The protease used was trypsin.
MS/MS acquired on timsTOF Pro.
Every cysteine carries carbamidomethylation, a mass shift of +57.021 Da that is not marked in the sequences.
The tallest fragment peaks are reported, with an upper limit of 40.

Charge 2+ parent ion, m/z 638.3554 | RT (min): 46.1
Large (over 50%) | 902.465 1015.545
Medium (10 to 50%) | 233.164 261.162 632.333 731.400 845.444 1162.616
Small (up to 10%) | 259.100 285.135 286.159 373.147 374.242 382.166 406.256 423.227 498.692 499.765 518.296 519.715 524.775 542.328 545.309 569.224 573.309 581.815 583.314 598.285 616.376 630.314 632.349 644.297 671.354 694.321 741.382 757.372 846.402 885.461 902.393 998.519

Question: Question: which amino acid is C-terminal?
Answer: Lysine (K)

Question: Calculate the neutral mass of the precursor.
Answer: From (m/z − 1.00728) × 2 we get 1274.696 Da.

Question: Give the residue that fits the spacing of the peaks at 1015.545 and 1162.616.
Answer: Gap: 147.071 | Match: phenylalanine (F) | Residue mass: 147.068

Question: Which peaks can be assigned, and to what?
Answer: 518.296 = y5, 632.333 = y6 +N, 731.400 = y7 +V, 845.444 = y8 +N, 423.227 = y8++, 902.465 = y9 +G, 1015.545 = y10 +I, 1162.616 = y11 +F, 581.815 = y11++, 261.162 = b2 +IF, 374.242 = b3 +I, 545.309 = b5 +GN, 499.765 = y10-NH3++, 573.309 = y11-NH3++, 741.382 = b7-NH3, 998.519 = b10-H2O, 233.164 = a2, 259.100 = internal-NSG, 373.147 = internal-NNSG

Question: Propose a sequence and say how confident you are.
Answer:
1. IFIGNVNNSGLK (very strong, 99%)